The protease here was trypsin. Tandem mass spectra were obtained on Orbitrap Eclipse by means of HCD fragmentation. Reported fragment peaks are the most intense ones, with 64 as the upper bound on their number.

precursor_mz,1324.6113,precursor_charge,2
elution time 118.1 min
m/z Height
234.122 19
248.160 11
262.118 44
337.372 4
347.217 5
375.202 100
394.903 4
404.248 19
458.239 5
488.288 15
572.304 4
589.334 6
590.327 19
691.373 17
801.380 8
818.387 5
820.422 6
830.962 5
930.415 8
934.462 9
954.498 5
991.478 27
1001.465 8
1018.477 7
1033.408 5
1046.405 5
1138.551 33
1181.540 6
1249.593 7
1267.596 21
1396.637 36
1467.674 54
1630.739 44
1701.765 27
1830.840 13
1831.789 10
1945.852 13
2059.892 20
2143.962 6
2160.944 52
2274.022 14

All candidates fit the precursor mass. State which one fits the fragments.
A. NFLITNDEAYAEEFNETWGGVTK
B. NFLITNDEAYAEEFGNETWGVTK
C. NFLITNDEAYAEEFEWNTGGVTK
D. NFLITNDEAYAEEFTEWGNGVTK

NFLITNDEAYAEEFGNETWGVTK, choice B. Number of matched b and y ions: 20 for A, 24 for B, 20 for C and 20 for D.

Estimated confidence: 99%
Peak assignments: 234.12 [a_2], 248.16 [y_2], 262.12 [b_2], 375.20 [b_3], 404.25 [y_4], 488.29 [b_4], 572.30 [b_5-NH3], 589.33 [b_5], 590.33 [y_5], 691.37 [y_6], 801.38 [b_7-NH3], 820.42 [y_7], 930.42 [b_8-NH3], 934.46 [y_8], 991.48 [y_9], 1001.47 [b_9-NH3], 1018.48 [b_9], 1138.55 [y_10], 1181.54 [b_10], 1249.59 [y_11-H2O], 1267.60 [y_11], 1396.64 [y_12], 1467.67 [y_13], 1630.74 [y_14], 1701.77 [y_15], 1830.84 [y_16], 1945.85 [y_17], 2059.89 [y_18], 2160.94 [y_19], 2274.02 [y_20]